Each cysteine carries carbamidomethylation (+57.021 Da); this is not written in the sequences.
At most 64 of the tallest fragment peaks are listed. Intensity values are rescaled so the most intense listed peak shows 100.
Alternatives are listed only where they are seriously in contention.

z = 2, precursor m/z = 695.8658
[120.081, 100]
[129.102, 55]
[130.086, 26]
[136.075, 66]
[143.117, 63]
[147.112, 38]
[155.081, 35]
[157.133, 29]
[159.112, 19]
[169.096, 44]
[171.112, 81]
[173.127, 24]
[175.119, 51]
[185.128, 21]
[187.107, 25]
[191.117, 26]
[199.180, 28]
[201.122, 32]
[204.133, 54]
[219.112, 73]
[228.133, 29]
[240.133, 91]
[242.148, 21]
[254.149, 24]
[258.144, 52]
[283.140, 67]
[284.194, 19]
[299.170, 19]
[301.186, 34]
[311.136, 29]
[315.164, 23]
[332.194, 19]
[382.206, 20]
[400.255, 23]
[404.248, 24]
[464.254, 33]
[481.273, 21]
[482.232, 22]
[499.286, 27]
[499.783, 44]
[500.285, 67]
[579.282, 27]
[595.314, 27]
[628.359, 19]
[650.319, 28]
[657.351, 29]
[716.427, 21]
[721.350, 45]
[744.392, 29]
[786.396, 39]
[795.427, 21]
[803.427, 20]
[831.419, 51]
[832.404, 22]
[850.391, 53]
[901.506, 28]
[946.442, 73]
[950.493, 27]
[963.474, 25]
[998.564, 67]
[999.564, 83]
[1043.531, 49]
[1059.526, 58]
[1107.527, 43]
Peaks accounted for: b2 171.11, y9-NH3 946.44, a2 143.12, y1-H2O 129.10, y8 850.39, y7 721.35, y8-CH4SO 786.40, y1 147.11, y4 464.25, y7-CH4SO 657.35, y6 650.32, y5 579.28, y1-NH3 130.09, y9 963.47, y4-CH4SO 400.26
ID: GLVASIEAADAM[+15.9949]VK, secure, 98%
Calculated mass: 1389.7174 Da; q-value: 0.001; Observed mass: 1389.717 Da

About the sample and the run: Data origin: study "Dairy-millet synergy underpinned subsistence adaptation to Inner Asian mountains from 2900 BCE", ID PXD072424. The sample: organism: Homo sapiens; material: dental calculus; extract: EDTA demineralization, FASP tryptic digest. Enzymatic digestion was performed using trypsin. Acquisition was done on Q Exactive HF.